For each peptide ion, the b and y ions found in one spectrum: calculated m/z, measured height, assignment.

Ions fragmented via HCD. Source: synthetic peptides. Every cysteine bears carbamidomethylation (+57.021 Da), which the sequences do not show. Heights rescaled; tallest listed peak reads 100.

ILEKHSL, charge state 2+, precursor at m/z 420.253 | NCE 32
110.071, 26 [H immonium]; 132.102, 15 [y1]; 219.134, 18 [y2]; 227.175, 22 [b2]; 307.169, 5 [y5(2+)];
354.706, 9 [b6(2+)]; 356.193, 100 [y3]; 363.711, 33 [y6(2+)]; 484.288, 29 [y4]; 613.330, 88 [y5];
708.404, 23 [b6]; 726.414, 84 [y6]

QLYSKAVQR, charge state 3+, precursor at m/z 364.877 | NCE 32
175.119, 27 [y1]; 201.627, 1 [y3(2+)]; 242.150, 1 [b2]; 301.193, 12 [y5(2+)]; 303.178, 30 [y2];
344.709, 19 [y6(2+)]; 402.246, 43 [y3]; 426.240, 10 [y7(2+)]; 473.283, 100 [y4]; 601.378, 16 [y5];
688.410, 24 [y6]; 851.473, 2 [y7]

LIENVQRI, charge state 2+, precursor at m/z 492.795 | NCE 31
132.102, 25 [y1]; 227.175, 14 [b2]; 288.203, 4 [y2]; 416.262, 10 [y3]; 427.248, 11 [b7(2+)];
436.253, 5 [y7(2+)]; 515.330, 8 [y4]; 629.373, 26 [y5]; 758.416, 100 [y6]; 853.489, 29 [b7];
871.500, 15 [y7]

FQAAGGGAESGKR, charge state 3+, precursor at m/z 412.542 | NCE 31
175.119, 33 [y1]; 224.137, 5 [y4(2+)]; 276.134, 41 [b2]; 288.659, 2 [y5(2+)]; 303.214, 3 [y2];
324.177, 8 [y6(2+)]; 347.171, 12 [b3]; 352.688, 25 [y7(2+)]; 360.235, 13 [y3]; 381.199, 33 [y8(2+)];
409.709, 100 [y9(2+)]; 445.228, 53 [y10(2+)]; 447.267, 50 [y4]; 480.746, 44 [y11(2+)]; 576.310, 42 [y5];
647.347, 19 [y6]; 704.369, 24 [y7]; 761.390, 23 [y8]; 818.411, 72 [y9]; 889.449, 10 [y10]

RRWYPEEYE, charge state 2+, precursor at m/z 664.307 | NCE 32
148.060, 17 [y1]; 311.124, 35 [y2]; 313.210, 13 [b2]; 380.206, 6 [b5(2+)]; 444.727, 57 [b6(2+)];
509.249, 100 [b7(2+)]; 590.780, 31 [b8(2+)]; 662.352, 13 [b4]; 666.262, 30 [y5]; 829.325, 7 [y6];
888.448, 10 [b6]; 1171.505, 6 [y8]

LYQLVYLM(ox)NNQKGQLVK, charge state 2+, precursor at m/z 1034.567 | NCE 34
147.113, 8 [y1]; 246.181, 8 [y2]; 277.155, 26 [b2]; 359.265, 7 [y3]; 405.213, 100 [b3];
487.324, 2 [y4]; 518.297, 32 [b4]; 544.345, 16 [y5]; 617.366, 12 [b5]; 672.440, 12 [y6];
726.387, 5 [y12(2+)]; 775.922, 3 [y13(2+)]; 780.429, 5 [b6]; 800.499, 4 [y7]; 914.542, 6 [y8];
1028.585, 14 [y9]; 1175.620, 12 [y10]; 1288.704, 9 [y11]; 1451.767, 16 [y12]; 1550.836, 6 [y13];
1663.920, 2 [y14]

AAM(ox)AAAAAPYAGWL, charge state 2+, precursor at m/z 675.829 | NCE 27
132.102, 22 [y1]; 143.081, 2 [b2]; 290.117, 23 [b3]; 318.181, 24 [y2]; 361.154, 21 [b4];
375.203, 7 [y3]; 432.191, 29 [b5]; 446.240, 7 [y4]; 503.228, 51 [b6]; 574.265, 75 [b7];
645.302, 100 [b8]; 706.356, 79 [y6]; 742.355, 7 [b9]; 777.393, 31 [y7]; 905.419, 10 [b10];
976.456, 13 [b11]; 1033.477, 50 [b12]

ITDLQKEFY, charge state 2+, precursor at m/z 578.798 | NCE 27
182.081, 99 [y1]; 215.139, 100 [b2]; 329.150, 36 [y2]; 330.166, 54 [b3]; 414.219, 3 [y6(2+)];
414.727, 11 [b7(2+)]; 443.250, 8 [b4]; 488.261, 4 [b8(2+)]; 522.256, 7 [y8(2+)]; 571.309, 7 [b5];
586.287, 31 [y4]; 699.404, 3 [b6]; 714.346, 21 [y5]; 827.430, 17 [y6]; 828.446, 29 [b7];
942.457, 59 [y7]; 975.515, 22 [b8]; 1043.504, 43 [y8]

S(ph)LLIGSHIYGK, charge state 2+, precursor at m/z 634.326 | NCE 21
147.113, 9 [y1]; 204.134, 14 [y2]; 281.090, 12 [b2]; 367.198, 15 [y3]; 394.174, 67 [b3];
437.743, 11 [y8(2+)]; 480.282, 6 [y4]; 494.285, 28 [y9(2+)]; 507.258, 20 [b4]; 550.827, 8 [y10(2+)];
617.341, 8 [y5]; 704.373, 9 [y6]; 761.394, 100 [y7]; 874.478, 69 [y8]; 901.454, 10 [b8];
987.562, 13 [y9]; 1064.518, 9 [b9]

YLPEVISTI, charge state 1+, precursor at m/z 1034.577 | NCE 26
233.150, 3 [y2]; 277.155, 4 [b2]; 320.182, 4 [y3]; 374.207, 2 [b3]; 433.266, 3 [y4];
503.250, 18 [b4]; 532.334, 5 [y5]; 602.318, 88 [b5]; 715.403, 71 [b6]; 758.429, 100 [y7];
802.435, 22 [b7]; 903.482, 14 [b8]